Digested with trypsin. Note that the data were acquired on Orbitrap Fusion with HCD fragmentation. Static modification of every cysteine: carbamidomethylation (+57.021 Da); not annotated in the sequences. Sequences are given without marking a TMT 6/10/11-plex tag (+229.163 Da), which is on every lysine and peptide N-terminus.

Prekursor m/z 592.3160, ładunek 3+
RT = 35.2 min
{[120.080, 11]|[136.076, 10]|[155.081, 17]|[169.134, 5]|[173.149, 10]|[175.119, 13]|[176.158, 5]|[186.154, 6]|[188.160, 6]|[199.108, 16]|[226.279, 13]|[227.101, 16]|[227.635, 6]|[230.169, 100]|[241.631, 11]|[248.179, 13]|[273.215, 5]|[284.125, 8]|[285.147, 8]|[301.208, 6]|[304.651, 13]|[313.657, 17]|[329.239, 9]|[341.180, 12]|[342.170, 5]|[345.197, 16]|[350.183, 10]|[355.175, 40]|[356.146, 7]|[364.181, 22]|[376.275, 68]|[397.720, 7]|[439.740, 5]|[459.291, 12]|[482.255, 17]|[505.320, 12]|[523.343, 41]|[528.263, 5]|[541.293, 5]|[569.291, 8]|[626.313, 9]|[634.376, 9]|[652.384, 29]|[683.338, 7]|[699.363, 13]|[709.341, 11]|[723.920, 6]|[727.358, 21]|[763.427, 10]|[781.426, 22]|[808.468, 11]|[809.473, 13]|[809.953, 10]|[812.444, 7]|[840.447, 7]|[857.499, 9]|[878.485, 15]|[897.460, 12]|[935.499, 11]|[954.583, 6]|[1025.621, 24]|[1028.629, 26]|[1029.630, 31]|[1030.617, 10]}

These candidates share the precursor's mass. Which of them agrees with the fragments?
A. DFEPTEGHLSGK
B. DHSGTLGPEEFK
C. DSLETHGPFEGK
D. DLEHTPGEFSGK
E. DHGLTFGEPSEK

B. Matching the b and y ions to the spectrum gives 2 for A, 18 for B, 2 for C, 2 for D and 5 for E.

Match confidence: very high, 99%
Fragment ions:
376.275 y1
523.343 y2
652.384 y3
781.426 y4
878.485 y5
439.740 y5 2+
935.499 y6
345.197 b1
482.255 b2
241.631 b2 2+
569.291 b3
285.147 b3 2+
626.313 b4
313.657 b4 2+
727.358 b5
364.181 b5 2+
840.447 b6
897.460 b7
634.376 y3-H2O
304.651 b4-H2O 2+
709.341 b5-H2O
355.175 b5-H2O 2+
541.293 a3
699.363 a5
812.444 a6
155.081 internal-GP
199.108 internal-PE-CO
227.101 internal-PE
284.125 internal-GPE
356.146 internal-PEE
120.080 Imm-F
230.169 whole tag